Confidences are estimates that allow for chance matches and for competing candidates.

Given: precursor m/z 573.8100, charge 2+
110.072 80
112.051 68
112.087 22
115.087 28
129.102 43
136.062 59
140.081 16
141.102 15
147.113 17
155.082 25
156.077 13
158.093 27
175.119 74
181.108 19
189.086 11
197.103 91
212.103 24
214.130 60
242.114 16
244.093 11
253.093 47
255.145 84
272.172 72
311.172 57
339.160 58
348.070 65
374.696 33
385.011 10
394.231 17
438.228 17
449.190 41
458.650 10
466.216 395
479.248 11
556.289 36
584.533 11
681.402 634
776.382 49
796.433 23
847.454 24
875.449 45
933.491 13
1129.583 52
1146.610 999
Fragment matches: 175.119 is y1, 272.172 is y2, 681.402 is y6, 796.433 is y7, 933.491 is y8, 214.130 is b2, 466.216 is b4, 339.160 is b6^2, 776.382 is b7, 875.449 is b8, 438.228 is b8^2, 158.093 is y1-17, 255.145 is y2-17, 197.103 is b2-17, 449.190 is b4-17, 847.454 is a8, 1146.610 is precursor, 212.103 is internal PN, 253.093 is internal HD, 311.172 is internal PNV, 110.072 is immonium H, 112.087 is immonium R-17
Suggested sequence: GRHDPNVVPR - 0.99
Precursor error: +0.1 ppm
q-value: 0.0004
Measured neutral mass: 1145.605 Da

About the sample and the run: Sample species: Saccharomycopsis capsularis. Cells scraped from YM agar after 24 days; Preomics iST lysis, LysC/trypsin digestion, optional iST fractionation; C18 nanoLC (60 or 180 min gradient) on Q Exactive, data-dependent top-12 HCD. Sample conditions: strain: NRRL Y-17639; genotype: tRNA-Leu(CAG) deletion; material: cells; treatment: sporulation condition; medium: YM agar; time: 24 days at 25 °C. Proteins were proteolysed with trypsin. The mass spectrometer was Q Exactive. The peak lists were processed by MaxQuant, which moves fragments of known charge to their 1+ m/z.